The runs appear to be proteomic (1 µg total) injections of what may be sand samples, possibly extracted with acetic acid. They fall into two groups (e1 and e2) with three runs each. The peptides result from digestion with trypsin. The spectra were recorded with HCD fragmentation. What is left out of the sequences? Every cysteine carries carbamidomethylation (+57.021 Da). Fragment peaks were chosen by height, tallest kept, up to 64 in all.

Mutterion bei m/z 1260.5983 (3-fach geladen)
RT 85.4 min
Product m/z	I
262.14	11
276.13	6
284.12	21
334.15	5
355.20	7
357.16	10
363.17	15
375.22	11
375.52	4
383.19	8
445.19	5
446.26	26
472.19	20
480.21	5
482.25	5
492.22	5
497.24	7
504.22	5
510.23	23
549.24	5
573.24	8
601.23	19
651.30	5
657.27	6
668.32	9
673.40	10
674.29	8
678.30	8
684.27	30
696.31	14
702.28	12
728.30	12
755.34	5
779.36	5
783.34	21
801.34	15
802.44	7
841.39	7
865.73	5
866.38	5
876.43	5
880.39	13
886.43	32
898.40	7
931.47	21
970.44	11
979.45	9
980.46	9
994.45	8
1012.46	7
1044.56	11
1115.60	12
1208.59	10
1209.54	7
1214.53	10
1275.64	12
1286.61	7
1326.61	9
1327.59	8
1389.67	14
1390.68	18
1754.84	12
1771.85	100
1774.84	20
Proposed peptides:
- SFQFWSTQPVPQMDETVPADVNCAIEENIALDK (confident, 99%)
Modified residues: only the fixed ones; Share of listed intensity explained: 69%; Order not shown by the fragments: S1-Q3, T7-Q8, P9-V10, P11-V17, P18-V21, N28-I29, D32-K33
Fragment matches: 262.14 -> y2+ | 276.13 -> internal FQ | 284.12 -> internal PAD | 357.16 -> internal PQM | 363.17 -> b3+ | 375.22 -> y3+ | 383.19 -> internal VPAD | 445.19 -> internal VNCA | 446.26 -> y4+ | 472.19 -> internal PQMD | 492.22 -> b4-H2O+ | 497.24 -> internal PADVN | 510.23 -> b4+ | 601.23 -> internal PQMDE | 657.27 -> internal PADVNC | 668.32 -> a5+ | 673.40 -> y6+ | 678.30 -> b5-H2O+ | 696.31 -> b5+ | 702.28 -> internal PQMDET | 783.34 -> b6+ | 802.44 -> y7+ | 866.38 -> b7-H2O+ | 886.43 -> y16++ | 931.47 -> y8+ | 994.45 -> b8-H2O+ | 1012.46 -> b8+ | 1044.56 -> y9+ | 1115.60 -> y10+ | 1208.59 -> b10+ | 1275.64 -> y11+ | 1286.61 -> y23++ | 1389.67 -> y12+ | 1390.68 -> y12+ M+1 | 1754.84 -> y16-NH3+ | 1771.85 -> y16+